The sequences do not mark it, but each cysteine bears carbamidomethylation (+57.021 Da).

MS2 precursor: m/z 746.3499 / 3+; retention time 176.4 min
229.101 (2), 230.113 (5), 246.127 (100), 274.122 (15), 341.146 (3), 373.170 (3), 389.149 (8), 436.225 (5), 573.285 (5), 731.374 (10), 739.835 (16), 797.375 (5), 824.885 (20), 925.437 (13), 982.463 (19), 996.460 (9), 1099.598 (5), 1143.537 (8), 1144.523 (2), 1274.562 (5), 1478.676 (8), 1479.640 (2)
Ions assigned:
y4 436.225
y5 573.285
y7 797.375
y8 925.437
y9 996.460
y10 1143.537
y11 1274.562
y13 1478.676
y13(2+) 739.835
y15(2+) 824.885
y18(2+) 982.463
b2 274.122
b3 389.149
a2 246.127
int DSLG 373.170
Suggested sequence: CIDSLGIGFMFAQSHHSAMK, 99%
Formula: C97H149N27O28S3
Calculated monoisotopic mass: 2236.0228 Da
Precursor error: +2.3 ppm
Protein: Anthranilate phosphoribosyltransferase (trpD, Q88QR7)
Measured neutral mass: 2236.028 Da
Order not shown by the fragments: C1-I2, S4-L5, G6-I7, G8-F9, S14-H15, S17-K20

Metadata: Organism(s): Pseudomonas putida KT2440. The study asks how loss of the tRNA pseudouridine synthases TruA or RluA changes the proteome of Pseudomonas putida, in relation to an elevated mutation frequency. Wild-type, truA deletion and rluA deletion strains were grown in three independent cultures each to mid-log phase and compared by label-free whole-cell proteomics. Experimental condition: strain: PaW85 (KT2440 isogenic); material: whole cells; genotype: wild type; medium: M9 glucose + casamino acids; time: mid-log phase. Proteins were subjected to digestion with trypsin. Instrument | LTQ Orbitrap XL.